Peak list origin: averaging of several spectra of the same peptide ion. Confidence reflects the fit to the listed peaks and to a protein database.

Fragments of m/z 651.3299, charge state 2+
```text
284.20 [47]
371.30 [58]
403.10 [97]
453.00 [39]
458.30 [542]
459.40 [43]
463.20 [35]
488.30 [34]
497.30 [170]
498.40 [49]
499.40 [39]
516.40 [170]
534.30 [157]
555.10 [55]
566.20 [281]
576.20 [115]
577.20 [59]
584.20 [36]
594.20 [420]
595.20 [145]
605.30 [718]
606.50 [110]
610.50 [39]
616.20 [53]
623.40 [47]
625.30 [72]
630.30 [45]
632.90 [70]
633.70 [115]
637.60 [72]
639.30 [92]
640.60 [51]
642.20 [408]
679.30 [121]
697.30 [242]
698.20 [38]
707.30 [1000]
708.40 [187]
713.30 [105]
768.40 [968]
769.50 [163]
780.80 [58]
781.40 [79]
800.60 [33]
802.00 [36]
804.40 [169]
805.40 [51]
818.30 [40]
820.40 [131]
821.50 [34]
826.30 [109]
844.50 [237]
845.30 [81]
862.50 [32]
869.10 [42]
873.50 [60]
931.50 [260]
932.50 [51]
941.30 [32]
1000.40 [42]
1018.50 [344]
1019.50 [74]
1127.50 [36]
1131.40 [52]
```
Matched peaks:
284.20	b3
371.30	b4
458.30	y4
459.40	y4 13C
516.40	b5-H2O
534.30	b5
566.20	y9(2+)
605.30	y5
642.20	prec-H2O(2+)
679.30	b6-H2O
697.30	b6
698.20	b6 13C
768.40	y6
769.50	y6 13C
844.50	b7
931.50	y7
932.50	y7 13C
1000.40	y8-H2O
1018.50	y8
1019.50	y8 13C
1127.50	b10
Best hit: GLLSYYFPGER
Confidence: high, 99%
PTMs: none | Chemical formula: C62H88N14O17 | Intensity explained: 53% | Backbone bonds with an ion: 7 of 10 | Organism: Schizosaccharomyces pombe | Order not fixed by the main ion series: G1-L2, P8-E10

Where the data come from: The sample originates from Schizosaccharomyces pombe. Fragmentation mode: CID. Fragment m/z values are accurate only to about 0.5.